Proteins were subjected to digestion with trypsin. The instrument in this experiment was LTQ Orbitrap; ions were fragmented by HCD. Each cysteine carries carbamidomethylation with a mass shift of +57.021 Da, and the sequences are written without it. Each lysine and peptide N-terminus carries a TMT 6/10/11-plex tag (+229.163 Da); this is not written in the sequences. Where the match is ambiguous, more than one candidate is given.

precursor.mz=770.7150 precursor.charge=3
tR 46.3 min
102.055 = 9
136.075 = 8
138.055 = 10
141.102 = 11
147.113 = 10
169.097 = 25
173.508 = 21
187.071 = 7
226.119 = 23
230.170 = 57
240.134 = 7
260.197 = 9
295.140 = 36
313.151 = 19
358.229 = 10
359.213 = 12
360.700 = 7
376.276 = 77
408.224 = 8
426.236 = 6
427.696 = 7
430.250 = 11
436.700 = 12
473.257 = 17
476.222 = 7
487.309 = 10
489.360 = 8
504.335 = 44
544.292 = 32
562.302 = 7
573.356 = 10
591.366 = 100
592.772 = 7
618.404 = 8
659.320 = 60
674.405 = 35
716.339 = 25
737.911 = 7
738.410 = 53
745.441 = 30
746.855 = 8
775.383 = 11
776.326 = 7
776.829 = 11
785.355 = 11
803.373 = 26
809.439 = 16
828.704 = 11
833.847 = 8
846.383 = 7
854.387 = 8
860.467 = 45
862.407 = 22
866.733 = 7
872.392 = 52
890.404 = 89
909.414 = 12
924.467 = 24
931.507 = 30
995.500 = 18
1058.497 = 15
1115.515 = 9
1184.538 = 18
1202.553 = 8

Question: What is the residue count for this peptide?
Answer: The peptide has 19 residues.

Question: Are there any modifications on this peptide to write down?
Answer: Yes, deamidation on N4 and oxidation on M16.

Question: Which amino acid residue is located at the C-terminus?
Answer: Lysine (K)

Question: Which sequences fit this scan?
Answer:
#1 EANN(deam)GSSPAGSLADAM(ox)SQK (confidence 99%)

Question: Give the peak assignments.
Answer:
  102.055 E immonium
  141.102 int. PA-CO
  169.097 int. PA
  187.071 int. AD
  226.119 int. PAG
  230.170 whole tag
  313.151 int. SPAG
  359.213 b1
  360.700 y4-H2O++
  376.276 y1
  426.236 int. PAGSL
  430.250 b2
  487.309 y2-NH3
  504.335 y2
  544.292 b3
  573.356 y3-H2O
  591.366 y3
  659.320 b4
  674.405 y4-CH4SO
  716.339 b5
  745.441 y5-CH4SO
  775.383 a6
  803.373 b6
  809.439 y5
  860.467 y6-CH4SO
  862.407 a7
  872.392 b7-H2O
  890.404 b7
  924.467 y6
  931.507 y7-CH4SO
  995.500 y7
  1058.497 b9
  1115.515 b10
  1184.538 b11-H2O
  1202.553 b11

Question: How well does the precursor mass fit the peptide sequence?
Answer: m/z (calc) = 770.7143; error = +0.9 ppm.

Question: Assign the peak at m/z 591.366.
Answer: m/z: 591.366 | Ion: y3 | Description: the last 3 residues (SQK), charge 1+

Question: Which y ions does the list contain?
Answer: y1, y2, y3, y5, y6 and y7.

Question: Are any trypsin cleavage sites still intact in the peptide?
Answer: It has none.